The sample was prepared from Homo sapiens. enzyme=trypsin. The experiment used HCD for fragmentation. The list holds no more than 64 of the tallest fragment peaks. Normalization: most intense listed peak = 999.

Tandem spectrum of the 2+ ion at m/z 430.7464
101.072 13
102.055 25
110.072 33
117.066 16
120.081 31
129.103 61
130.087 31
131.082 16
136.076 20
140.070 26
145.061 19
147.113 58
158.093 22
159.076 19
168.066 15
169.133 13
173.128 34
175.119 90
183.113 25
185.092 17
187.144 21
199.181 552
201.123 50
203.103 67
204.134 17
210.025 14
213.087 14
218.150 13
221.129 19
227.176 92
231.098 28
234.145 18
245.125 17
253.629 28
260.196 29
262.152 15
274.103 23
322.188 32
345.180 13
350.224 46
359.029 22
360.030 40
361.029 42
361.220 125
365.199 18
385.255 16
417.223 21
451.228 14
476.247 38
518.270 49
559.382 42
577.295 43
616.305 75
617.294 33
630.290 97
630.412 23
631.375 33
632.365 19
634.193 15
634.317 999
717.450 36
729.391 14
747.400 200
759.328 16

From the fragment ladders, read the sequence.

The neutral mass calculated from the precursor m/z 430.7464 and charge 2+ is 859.478 Da.

Stepping through the y ions from the C-terminus, beginning from water plus a proton (19.018):
y1 175.119: +156.101 = R
y2 262.152: +87.033 = S
y3 361.220: +99.068 = V
y4 476.247: +115.027 = D
y5 577.295: +101.048 = T
y6 634.317: +57.022 = G
y7 747.400: +113.083 = L/I
Difference between MH+ and the last y ion: 113.09 = L/I

The peptide that matches is IIGTDVSR, with a calculated mass of 859.476 Da. Caveat: nothing in these steps tells L from I.

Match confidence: confident
Ion assignments: 175.119 is y1, 262.152 is y2, 361.220 is y3, 476.247 is y4, 577.295 is y5, 634.317 is y6, 747.400 is y7, 227.176 is b2, 158.093 is y1-NH3, 245.125 is y2-NH3, 616.305 is y6-H2O, 617.294 is y6-NH3, 729.391 is y7-H2O, 365.199 is y7-H2O++, 199.181 is a2, 131.082 is int(GT-CO), 159.076 is int(GT), 274.103 is int(GTD)